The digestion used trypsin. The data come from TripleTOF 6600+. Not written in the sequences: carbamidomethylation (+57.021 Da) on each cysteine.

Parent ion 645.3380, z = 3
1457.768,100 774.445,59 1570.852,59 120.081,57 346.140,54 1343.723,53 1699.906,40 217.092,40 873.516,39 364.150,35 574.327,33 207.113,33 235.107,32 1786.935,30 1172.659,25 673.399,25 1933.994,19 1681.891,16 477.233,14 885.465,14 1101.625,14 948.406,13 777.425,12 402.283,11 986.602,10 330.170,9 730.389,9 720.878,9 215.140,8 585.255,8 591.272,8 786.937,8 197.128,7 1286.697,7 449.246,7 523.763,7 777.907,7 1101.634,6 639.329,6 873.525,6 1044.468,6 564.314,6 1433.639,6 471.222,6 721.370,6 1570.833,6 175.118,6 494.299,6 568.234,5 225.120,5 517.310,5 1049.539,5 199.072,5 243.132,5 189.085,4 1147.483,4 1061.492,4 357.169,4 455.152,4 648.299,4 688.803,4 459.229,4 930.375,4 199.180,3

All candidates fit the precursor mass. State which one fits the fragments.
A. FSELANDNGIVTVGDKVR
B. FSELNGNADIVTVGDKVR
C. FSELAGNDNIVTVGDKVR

B, peptide FSELNGNADIVTVGDKVR.

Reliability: 99%
Peaks accounted for: 175.118: y1+ +R, 402.283: y3+ +KV, 517.310: y4+ +D, 574.327: y5+ +G, 673.399: y6+ +V, 774.445: y7+ +T, 873.516: y8+ +V, 986.602: y9+ +I, 1101.625: y10+ +D, 1172.659: y11+ +A, 1286.697: y12+ +N, 1343.723: y13+ +G, 1457.768: y14+ +N, 1570.852: y15+ +L, 1699.906: y16+ +E, 1786.935: y17+ +S, 235.107: b2+ +FS, 364.150: b3+ +E, 477.233: b4+ +L, 591.272: b5+ +N, 648.299: b6+ +G, 948.406: b9+ +NAD, 1061.492: b10+ +I, 720.878: y14-NH3++, 777.425: y15-NH3++, 1681.891: y16-H2O+, 885.465: y17-NH3++, 346.140: b3-H2O+, 459.229: b4-H2O+, 1044.468: b10-NH3+, 207.113: a2+, 639.329: prec-H2O+++, 1933.994: prec+, 215.140: int EL-CO, 243.132: int EL, 120.081: imm(F)